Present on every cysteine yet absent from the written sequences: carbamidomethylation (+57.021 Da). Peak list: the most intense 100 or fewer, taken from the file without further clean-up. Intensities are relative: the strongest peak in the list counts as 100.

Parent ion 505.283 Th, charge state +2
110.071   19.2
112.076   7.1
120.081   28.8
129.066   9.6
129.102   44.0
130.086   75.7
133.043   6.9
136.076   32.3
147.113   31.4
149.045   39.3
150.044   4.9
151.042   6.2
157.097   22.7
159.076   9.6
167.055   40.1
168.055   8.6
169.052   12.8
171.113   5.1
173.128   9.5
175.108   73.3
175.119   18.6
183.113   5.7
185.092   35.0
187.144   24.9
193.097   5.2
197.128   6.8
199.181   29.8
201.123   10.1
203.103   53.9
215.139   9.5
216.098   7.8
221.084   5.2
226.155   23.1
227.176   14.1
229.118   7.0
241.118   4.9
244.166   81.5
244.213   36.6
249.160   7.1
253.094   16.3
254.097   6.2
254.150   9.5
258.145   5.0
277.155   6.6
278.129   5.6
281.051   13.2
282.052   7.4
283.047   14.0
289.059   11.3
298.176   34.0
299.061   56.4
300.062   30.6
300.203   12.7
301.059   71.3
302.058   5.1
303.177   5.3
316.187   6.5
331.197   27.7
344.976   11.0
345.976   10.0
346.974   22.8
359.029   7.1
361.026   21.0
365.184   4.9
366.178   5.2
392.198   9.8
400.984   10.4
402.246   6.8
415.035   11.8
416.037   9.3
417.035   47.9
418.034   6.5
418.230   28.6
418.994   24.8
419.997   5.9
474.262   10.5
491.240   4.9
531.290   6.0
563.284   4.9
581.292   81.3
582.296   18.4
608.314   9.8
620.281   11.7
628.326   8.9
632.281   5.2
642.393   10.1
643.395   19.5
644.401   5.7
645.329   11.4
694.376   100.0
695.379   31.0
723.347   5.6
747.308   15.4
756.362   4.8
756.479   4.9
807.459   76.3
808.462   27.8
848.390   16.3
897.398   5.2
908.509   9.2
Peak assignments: y1 (147.11), y2 (244.17), y3 (331.20), y4 (418.23), y5 (581.29), y6 (694.38), y7 (807.46), y8 (908.51), b2 (203.10), b3 (316.19), y1-H2O (129.10), y1-NH3 (130.09), y2-H2O (226.16), y5-H2O (563.28), b2-H2O (185.09), b3-H2O (298.18), a2 (175.11), internal-TI-CO (187.14), internal-TI-H2O (197.13), internal-II-CO (199.18), internal-TI (215.14), internal-II (227.18), internal-IY-CO (249.16), internal-IY (277.16), Y immonium (136.08), y5 iso1 (582.30), y6 iso1 (695.38), y7 iso1 (808.46)
Candidate sequences: {"TTIIYSSPK": "99%"}
Modified residues: none
Formula: C46H76N10O15
Protein: Uncharacterized protein (EHI_011550, C4M9J1)
Location: 75-83
Protein's organism: Entamoeba histolytica

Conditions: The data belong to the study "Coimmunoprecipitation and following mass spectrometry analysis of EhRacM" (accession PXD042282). The sample under study is from Entamoeba histolytica HM-1:IMSS. Sample details: strain: HM-1:IMSS; material: trophozoites; genotype: HA-EhRacM overexpression; treatment: DSP crosslinking; medium: BIS medium; extract: anti-HA co-immunoprecipitation eluate. Protease used: trypsin. Mass spectrometer: Orbitrap Fusion Lumos.